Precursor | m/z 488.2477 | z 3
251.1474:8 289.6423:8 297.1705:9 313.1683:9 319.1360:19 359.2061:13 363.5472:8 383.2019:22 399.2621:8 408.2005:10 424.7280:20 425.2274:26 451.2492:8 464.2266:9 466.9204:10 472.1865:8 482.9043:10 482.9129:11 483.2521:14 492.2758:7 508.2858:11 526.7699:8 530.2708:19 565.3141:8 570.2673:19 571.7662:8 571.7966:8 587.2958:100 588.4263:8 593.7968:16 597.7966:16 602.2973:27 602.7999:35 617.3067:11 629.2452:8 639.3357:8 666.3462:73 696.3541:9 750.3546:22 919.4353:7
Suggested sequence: MKKGPNGYGFNLH
P(correct): 0.99
Modified residues: none | Elemental formula: C66H99N19O17S | Calculated monoisotopic mass: 1461.7187 Da | Bonds covered: 7 of 12 | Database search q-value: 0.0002 | Taxon: Mus musculus | Neutral mass: 1461.721 Da | Order taken from the database: K3-G7, L12-H13
Peak assignments: y3 +NLH at 383.2019, y4 +F at 530.2708, y5 +G at 587.2958, y6 +Y at 750.3546, y11²⁺ at 602.2973, y12²⁺ +K at 666.3462, b11²⁺ at 597.7966, y2-H2O at 251.1474, y5-NH3 at 570.2673, b6-NH3 at 639.3357, b7-NH3 at 696.3541, y11²⁺ M+1 at 602.7999

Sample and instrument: The sample material stems from Mus musculus. Sample details: material: kidney; extract: endogenous peptide extract. Keep in mind that nobody digested this sample with a protease before measuring it. For these measurements the instrument was timsTOF HT.